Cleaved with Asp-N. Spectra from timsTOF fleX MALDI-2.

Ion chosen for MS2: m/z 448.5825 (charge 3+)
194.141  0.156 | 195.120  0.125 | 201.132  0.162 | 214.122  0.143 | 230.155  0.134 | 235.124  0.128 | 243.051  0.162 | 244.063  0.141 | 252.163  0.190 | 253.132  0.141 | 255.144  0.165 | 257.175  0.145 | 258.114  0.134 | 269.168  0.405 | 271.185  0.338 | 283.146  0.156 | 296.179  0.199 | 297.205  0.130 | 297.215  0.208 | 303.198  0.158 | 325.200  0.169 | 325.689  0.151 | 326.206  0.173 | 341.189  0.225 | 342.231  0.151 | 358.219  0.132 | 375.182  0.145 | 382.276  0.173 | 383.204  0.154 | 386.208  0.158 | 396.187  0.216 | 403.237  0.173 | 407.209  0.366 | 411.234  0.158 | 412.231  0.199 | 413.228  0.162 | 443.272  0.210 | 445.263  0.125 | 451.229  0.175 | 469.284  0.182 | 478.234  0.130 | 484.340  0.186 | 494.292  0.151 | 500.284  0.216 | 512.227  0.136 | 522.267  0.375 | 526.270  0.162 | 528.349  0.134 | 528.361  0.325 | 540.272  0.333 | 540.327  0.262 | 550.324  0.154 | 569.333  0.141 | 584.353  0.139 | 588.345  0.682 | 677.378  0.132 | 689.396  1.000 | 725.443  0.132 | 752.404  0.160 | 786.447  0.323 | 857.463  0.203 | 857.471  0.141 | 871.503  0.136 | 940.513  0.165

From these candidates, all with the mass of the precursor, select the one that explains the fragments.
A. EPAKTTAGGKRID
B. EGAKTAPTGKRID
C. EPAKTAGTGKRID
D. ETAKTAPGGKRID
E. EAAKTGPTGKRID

B. Matched b and y fragment ions: 3 for A, 7 for B, 4 for C, 3 for D and 5 for E.

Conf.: firm
Peak annotations: 235.124 b5-H2O^2+, 386.208 b4, 403.237 y3, 407.209 b9^2+, 443.272 TGKR internal, 540.272 b6-H2O, 540.327 PTGKR internal, 588.345 y5, 689.396 y6, 786.447 y7, 857.471 y8, 940.513 y9-H2O